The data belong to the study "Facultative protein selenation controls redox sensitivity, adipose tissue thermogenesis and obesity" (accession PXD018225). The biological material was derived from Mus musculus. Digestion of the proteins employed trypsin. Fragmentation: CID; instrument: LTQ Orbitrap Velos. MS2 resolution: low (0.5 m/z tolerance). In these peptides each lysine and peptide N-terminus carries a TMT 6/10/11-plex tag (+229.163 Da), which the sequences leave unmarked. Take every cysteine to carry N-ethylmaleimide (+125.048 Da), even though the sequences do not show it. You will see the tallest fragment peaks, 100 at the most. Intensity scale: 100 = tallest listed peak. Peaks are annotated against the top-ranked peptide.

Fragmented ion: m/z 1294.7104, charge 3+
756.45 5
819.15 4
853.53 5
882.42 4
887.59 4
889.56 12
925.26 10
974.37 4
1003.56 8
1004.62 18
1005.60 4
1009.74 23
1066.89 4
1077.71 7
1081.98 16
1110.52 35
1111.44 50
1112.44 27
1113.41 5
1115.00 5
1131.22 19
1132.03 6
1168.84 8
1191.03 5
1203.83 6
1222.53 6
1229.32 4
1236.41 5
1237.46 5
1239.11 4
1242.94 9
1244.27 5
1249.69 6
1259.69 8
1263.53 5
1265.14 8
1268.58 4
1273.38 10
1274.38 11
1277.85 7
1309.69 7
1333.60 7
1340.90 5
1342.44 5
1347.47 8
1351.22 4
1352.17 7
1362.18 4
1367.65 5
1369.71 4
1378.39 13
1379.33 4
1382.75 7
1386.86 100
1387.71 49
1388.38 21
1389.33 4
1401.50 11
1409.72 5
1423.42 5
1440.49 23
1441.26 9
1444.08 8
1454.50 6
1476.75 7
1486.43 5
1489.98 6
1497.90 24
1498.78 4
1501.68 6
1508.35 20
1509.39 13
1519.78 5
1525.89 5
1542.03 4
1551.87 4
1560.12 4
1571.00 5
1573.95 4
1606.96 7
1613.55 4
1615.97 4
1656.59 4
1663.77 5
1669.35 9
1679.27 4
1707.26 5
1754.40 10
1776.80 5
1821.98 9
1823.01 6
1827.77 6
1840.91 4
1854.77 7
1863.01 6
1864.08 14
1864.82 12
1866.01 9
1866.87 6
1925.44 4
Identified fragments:
ion	m/z
y6	889.56
y7 +D	1004.62
y14 2+	1009.74
y19 2+	1386.86
y19 3+	925.26
y20 2+ +D	1444.08
b7	1110.52
b12	1864.82
b23 2+	1669.35
b25 2+ +GL	1754.40
y7 isotope	1005.60
b12 isotope	1866.01
Hits:
1) FFEEVNDPAKNDALEKVEDDTLQ[Deamidated]GLK (about even)
2) FFEEVNDPAKN[Deamidated]DALEKVEDDTLQGLK (less likely)
Neutral mass: 3881.109 Da